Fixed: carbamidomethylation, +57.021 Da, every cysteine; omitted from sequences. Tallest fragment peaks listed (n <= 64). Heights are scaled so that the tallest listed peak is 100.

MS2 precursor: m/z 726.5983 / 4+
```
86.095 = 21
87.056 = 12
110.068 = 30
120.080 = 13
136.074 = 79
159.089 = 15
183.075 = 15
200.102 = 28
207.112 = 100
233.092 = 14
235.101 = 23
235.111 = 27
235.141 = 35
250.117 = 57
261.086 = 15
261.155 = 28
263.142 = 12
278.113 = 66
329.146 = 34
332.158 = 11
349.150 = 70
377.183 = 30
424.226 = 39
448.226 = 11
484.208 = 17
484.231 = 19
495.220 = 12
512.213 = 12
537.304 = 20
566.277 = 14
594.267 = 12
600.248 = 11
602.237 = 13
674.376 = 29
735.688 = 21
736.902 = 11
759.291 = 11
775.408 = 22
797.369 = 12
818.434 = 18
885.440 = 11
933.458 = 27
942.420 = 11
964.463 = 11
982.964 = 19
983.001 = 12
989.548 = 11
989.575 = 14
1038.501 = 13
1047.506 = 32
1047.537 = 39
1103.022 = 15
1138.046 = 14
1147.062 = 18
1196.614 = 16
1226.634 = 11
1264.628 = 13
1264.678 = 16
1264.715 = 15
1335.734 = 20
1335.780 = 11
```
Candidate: AYNYVAQEVDDYHAFQTLTHIYNK
Match probability: 0.99
Modifications: none; Formula: C133H187N33O41; Monoisotopic mass: 2902.3562 Da; Precursor error: +2.7 ppm; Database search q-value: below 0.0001; From protein: UDP-glucose:glycoprotein glucosyltransferase 1 (UGGT1, Q9NYU2); Location: 554-577; Organism: Homo sapiens
Peak identities: 261.155 = y2; 424.226 = y3; 537.304 = y4; 674.376 = y5; 775.408 = y6; 989.548 = y8; 1264.678 = y10; 1335.734 = y11; 736.902 = y12 2+; 818.434 = y13 2+; 933.458 = y15 2+; 982.964 = y16 2+; 1047.506 = y17 2+; 1147.062 = y19 2+; 1196.614 = y20 2+; 235.111 = b2; 349.150 = b3; 512.213 = b4; 1038.501 = b9; 1103.022 = y18-NH3 2+; 1138.046 = y19-H2O 2+; 594.267 = b5-NH3; 207.112 = a2; 200.102 = internal-AQ; 263.142 = internal-YV; 278.113 = internal-YN; 329.146 = internal-AQE; 377.183 = internal-NYV; 484.231 = internal-HAFQ; 86.095 = Imm-L/I; 87.056 = Imm-N; 110.068 = Imm-H; 120.080 = Imm-F; 136.074 = Imm-Y

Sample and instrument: Source organism: Homo sapiens. Enzyme used for proteolysis: trypsin. Analysis was carried out on TripleTOF 5600.